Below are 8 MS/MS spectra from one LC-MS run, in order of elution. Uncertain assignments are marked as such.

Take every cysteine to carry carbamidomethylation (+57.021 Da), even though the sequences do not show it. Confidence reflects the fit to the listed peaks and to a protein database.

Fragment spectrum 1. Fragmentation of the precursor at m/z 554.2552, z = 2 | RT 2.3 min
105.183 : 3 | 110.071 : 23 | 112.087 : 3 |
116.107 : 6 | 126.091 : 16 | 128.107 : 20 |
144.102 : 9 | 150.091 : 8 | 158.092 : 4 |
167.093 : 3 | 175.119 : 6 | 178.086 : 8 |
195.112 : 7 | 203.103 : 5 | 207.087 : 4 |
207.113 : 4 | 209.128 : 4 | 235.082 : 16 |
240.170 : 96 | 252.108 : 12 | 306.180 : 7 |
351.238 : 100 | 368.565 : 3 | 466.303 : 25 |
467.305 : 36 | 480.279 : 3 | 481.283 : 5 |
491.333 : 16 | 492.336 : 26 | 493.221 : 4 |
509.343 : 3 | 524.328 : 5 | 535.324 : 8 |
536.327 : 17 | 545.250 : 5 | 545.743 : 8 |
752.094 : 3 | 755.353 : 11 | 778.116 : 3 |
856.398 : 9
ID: NHTSHNQNR (weak, 60%)
Assignments: imm(H) at 110.071 | b2-NH3 at 235.082 | b2 at 252.108 | y6 at 755.353 | y7 at 856.398 | prec-NH3^2 at 545.743 | y1 at 175.119 | prec-H2O^2 at 545.250 | y1-NH3 at 158.092 | imm(R-NH3) at 112.087

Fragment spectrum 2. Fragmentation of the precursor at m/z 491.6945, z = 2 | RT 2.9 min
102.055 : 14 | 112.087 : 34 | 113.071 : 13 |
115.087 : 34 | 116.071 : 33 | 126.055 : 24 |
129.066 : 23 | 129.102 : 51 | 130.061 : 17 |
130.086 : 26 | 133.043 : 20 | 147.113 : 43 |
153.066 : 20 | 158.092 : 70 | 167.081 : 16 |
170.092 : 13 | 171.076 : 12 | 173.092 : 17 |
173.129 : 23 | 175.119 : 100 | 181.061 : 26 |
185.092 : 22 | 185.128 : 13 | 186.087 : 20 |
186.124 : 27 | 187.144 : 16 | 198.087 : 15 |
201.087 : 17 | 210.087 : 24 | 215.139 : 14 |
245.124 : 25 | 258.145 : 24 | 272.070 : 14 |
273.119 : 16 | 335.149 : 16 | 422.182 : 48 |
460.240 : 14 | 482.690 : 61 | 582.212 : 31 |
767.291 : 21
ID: QSGQCSCR (strong, 95%)
Modified residues: only the fixed ones
Calculated monoisotopic mass: 981.3756 Da
Bonds covered: 6 of 7
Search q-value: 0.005
Assignments: y1 at 175.119 | y1-NH3 at 158.092 | prec-H2O^2 at 482.690 | y3 at 422.182 | imm(R-NH3) at 112.087 | y4 at 582.212 | a3 at 245.124 | y6 at 767.291 | imm(C(cam)) at 133.043 | b3 at 273.119 | y2 at 335.149 | b2-H2O at 198.087

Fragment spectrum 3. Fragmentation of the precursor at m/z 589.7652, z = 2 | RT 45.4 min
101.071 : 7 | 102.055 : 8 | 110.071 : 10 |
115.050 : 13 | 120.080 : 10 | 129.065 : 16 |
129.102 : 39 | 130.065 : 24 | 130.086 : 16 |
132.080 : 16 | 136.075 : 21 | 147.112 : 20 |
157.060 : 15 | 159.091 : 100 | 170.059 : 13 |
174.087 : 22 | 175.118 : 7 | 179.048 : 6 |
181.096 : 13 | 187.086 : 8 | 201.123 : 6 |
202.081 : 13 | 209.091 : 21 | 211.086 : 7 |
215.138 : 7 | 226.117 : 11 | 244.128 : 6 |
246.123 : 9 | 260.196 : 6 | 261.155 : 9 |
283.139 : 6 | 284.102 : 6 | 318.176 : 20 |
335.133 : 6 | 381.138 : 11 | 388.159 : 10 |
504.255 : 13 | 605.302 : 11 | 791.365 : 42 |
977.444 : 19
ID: no confident match

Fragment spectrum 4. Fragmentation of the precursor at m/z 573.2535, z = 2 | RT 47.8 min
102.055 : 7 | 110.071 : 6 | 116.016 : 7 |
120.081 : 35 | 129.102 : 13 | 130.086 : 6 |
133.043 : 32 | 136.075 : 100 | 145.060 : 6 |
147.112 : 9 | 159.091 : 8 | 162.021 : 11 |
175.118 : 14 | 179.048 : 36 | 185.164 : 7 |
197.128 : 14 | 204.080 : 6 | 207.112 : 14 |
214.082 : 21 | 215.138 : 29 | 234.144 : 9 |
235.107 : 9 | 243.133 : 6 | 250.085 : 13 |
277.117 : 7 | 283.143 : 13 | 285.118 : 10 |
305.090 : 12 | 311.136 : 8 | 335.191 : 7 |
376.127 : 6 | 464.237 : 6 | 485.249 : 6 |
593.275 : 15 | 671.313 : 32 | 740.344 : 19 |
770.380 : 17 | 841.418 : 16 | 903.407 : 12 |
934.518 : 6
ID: unknown

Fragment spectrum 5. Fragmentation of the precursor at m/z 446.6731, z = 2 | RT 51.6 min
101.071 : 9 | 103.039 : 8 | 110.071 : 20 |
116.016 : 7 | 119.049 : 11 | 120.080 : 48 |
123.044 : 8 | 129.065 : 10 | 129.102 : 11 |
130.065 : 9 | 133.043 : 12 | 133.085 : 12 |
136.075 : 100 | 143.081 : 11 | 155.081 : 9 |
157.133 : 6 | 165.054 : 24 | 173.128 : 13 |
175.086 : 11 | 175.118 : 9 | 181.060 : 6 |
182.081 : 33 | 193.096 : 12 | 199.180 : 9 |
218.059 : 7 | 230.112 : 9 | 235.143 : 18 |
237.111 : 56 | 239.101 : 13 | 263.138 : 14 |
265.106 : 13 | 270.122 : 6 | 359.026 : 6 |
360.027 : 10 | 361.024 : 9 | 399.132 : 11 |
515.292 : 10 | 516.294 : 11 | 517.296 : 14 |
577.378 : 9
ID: unassigned

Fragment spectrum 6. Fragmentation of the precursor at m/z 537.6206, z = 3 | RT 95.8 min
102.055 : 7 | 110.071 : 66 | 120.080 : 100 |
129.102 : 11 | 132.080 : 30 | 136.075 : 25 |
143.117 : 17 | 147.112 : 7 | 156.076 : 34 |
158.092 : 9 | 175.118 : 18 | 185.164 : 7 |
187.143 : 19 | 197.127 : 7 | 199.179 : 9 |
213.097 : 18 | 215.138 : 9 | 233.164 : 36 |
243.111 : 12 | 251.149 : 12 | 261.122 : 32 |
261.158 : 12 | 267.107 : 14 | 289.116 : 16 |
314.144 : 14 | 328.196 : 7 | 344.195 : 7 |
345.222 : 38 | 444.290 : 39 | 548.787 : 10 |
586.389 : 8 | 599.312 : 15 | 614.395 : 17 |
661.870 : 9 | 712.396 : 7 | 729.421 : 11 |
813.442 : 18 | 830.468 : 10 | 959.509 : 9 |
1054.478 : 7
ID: not identified

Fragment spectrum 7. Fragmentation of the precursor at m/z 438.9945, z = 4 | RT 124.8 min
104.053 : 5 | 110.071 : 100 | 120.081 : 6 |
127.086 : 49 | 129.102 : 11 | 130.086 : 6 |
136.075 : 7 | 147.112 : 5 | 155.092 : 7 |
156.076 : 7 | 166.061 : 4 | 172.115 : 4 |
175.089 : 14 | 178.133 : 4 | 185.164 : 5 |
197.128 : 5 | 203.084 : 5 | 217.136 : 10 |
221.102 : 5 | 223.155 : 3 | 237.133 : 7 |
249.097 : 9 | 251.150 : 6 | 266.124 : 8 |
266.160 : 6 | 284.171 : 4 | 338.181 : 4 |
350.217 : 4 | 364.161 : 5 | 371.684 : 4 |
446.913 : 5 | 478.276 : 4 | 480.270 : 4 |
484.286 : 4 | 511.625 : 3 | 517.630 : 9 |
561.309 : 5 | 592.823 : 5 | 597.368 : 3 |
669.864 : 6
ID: AMLVHQIPEHISLHK (strong, 85%)
Modified residues: none
Calculated monoisotopic mass: 1751.9505 Da
Bonds covered: 7 of 14
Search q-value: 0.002
Assignments: imm(H) at 110.071 | a2 at 175.089 | y1-H2O at 129.102 | y13^3 at 517.630 | internal-HQ at 266.124 | internal-VH at 237.133 | y1-NH3 at 130.086 | internal-HI at 251.150 | y11^2 at 669.864 | y2-H2O at 266.160 | y11^3 at 446.913 | imm(M) at 104.053 | y10-NH3^2 at 592.823 | y1 at 147.112 | y14^3 at 561.309 | internal-PEH at 364.161 | b2 at 203.084 | y2 at 284.171 | internal-LVH at 350.217 | internal-HIS at 338.181 | internal-LVHQ at 478.276 | y4 at 484.286 | internal-HI-CO at 223.155 | y5 at 597.368

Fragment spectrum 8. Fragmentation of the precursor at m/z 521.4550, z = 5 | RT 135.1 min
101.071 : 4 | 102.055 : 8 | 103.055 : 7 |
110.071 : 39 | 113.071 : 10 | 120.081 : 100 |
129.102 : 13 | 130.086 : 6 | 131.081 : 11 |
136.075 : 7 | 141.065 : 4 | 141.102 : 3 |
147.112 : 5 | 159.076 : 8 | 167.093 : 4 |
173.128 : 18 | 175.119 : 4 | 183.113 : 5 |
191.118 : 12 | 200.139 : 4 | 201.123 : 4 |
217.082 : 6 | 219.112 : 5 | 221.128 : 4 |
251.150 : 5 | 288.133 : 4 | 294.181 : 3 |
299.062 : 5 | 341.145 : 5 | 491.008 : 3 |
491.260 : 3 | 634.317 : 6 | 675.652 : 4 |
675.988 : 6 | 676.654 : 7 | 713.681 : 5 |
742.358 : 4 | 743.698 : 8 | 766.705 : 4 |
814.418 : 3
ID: not identified

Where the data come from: Sample origin: Brugia malayi. Sample conditions: material: microfilariae; time: microfilariae; treatment: PNGase F deglycosylation in 18O water; extract: total tryptic peptides (no enrichment). Protein cleavage by trypsin. MS instrument: Q Exactive | fragmentation: HCD.